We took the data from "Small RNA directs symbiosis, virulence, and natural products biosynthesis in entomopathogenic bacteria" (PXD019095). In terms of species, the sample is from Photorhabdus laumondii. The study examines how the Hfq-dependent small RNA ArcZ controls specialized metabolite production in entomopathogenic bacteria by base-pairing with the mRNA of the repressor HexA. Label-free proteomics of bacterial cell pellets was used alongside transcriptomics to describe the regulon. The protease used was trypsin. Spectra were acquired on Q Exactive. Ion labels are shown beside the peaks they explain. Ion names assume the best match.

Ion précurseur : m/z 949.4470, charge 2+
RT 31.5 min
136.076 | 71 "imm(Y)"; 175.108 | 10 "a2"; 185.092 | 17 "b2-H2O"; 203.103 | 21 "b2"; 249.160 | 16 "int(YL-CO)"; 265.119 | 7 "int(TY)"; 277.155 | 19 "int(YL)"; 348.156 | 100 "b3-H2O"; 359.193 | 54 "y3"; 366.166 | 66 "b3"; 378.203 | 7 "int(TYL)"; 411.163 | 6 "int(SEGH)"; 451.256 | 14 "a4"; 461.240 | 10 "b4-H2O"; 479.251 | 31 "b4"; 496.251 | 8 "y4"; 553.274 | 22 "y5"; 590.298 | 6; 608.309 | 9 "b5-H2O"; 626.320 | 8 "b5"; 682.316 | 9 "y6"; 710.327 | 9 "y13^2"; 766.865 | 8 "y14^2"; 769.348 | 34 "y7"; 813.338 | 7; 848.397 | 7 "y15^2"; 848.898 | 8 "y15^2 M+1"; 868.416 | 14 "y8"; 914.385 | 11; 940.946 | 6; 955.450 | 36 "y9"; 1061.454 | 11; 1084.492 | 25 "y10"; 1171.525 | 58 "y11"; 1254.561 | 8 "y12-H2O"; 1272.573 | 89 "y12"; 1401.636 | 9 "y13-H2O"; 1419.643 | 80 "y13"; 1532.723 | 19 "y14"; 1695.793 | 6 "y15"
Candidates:
* TTYLFTSESVSEGHPDK, 0.99
Modified residues: none | Formula: C83H124N20O31 | Theoretical neutral mass: 1896.8741 Da | Error: +2.8 ppm | Share of listed intensity explained: 96% | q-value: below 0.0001 | From protein: S-adenosylmethionine synthase (metK, Q7N119) | Species: Photorhabdus laumondii | Observed mass: 1896.879 Da | Residues whose order the peaks leave open: P15-K17